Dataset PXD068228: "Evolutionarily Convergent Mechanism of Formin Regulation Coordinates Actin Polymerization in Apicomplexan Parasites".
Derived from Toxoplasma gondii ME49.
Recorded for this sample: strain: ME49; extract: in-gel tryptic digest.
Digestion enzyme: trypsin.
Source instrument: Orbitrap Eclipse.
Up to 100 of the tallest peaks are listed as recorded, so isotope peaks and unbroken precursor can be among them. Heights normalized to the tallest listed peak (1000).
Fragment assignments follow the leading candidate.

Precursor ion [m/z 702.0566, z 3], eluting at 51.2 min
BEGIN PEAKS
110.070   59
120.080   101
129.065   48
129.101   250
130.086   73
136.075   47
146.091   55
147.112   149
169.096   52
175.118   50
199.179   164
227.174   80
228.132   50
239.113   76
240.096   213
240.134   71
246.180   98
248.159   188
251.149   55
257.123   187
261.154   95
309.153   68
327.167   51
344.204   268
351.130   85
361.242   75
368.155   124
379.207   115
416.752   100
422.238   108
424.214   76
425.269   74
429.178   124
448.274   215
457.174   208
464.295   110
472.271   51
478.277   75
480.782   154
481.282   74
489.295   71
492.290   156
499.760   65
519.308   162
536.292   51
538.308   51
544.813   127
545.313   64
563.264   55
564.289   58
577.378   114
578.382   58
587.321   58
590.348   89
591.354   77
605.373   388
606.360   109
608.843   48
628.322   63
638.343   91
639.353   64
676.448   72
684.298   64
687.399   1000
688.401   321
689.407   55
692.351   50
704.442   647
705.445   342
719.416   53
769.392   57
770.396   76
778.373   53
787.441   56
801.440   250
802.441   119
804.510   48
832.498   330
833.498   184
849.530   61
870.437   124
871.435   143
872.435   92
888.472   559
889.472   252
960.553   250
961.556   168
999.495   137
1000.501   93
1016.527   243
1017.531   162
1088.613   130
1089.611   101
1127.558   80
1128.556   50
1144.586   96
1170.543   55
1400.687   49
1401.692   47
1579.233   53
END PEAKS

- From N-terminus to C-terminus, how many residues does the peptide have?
  It has 19 residues.

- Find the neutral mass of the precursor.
  Multiplying (m/z − 1.00728) by 3 gives a neutral mass of 2103.148 Da.

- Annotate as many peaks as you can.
  147.112 y1, 248.159 y2, 361.242 y3, 448.274 y4, 519.308 y5, 590.348 y6, 687.399 y7, 344.204 y7++, 801.440 y8, 888.472 y9, 1016.527 y10, 1144.586 y11, 1400.687 y13, 227.174 b2, 492.290 b4, 605.373 b5, 704.442 b6, 832.498 b7, 416.752 b7++, 960.553 b8, 480.782 b8++, 1088.613 b9, 544.813 b9++, 608.843 b10++, 129.101 y1-H2O, 130.086 y1-NH3, 871.435 y9-NH3, 999.495 y10-NH3, 499.760 y10-H2O++, 1127.558 y11-NH3, 564.289 y11-NH3++, 472.271 b8-NH3++, 536.292 b9-NH3++, 199.179 a2, 464.295 a4, 577.378 a5, 676.448 a6, 169.096 internal PA, 228.132 internal VQ, 240.134 internal PAA, 251.149 internal HL, 257.123 internal QQ, 379.207 internal LQH, 478.277 internal QHLV, 110.070 immonium H, 481.282 b8++ M+1, 545.313 b9++ M+1, 578.382 a5 M+1, 688.401 y7 M+1, 689.407 y7 M+2, 705.445 b6 M+1, 802.441 y8 M+1, 833.498 b7 M+1, 872.435 y9-NH3 M+1, 889.472 y9 M+1, 961.556 b8 M+1, 1000.501 y10-NH3 M+1, 1017.531 y10 M+1, 1089.611 b9 M+1, 1128.556 y11-NH3 M+1, 1401.692 y13 M+1

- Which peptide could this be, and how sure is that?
  LLQHLVQQQQSNPAASITK, probability 99%
Further peaks fit a co-eluting peptide: VKKDDVTFDGQTMTLYNK/3 at m/z 701.69, with 261.154 y2, 424.214 y3, 638.343 y5, 870.437 y7, 1170.543 y10